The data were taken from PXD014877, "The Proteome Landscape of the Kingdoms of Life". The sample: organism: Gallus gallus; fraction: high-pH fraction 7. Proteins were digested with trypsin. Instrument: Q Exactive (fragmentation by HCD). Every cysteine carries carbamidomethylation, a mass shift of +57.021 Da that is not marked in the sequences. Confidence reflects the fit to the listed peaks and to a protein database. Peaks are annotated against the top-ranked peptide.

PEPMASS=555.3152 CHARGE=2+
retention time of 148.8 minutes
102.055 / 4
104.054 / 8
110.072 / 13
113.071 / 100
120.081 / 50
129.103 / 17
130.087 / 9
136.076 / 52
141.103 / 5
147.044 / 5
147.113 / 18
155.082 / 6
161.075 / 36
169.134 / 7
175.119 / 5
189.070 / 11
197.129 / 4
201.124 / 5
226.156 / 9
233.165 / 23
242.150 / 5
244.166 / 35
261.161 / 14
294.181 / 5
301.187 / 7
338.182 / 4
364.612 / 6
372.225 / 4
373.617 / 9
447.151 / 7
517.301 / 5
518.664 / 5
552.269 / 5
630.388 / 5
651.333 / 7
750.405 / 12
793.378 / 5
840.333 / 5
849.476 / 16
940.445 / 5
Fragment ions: 120.081 = Imm-F; 233.165 = a2; 147.113 = y1; 129.103 = y1-H2O; 849.476 = y7; 261.161 = b2; 750.405 = y6; 130.087 = y1-NH3; 651.333 = y5; 294.181 = y2; 552.269 = y4; 102.055 = Imm-E
Likeliest peptide: LFVVVEEFK
Posterior probability: 99%
Modifications: none; Calculated monoisotopic mass: 1108.6168 Da; Explained intensity: 33%; Precursor neutral mass: 1108.616 Da; Termini: one end was not made by the enzyme; Residues the ladder does not order: L1-F2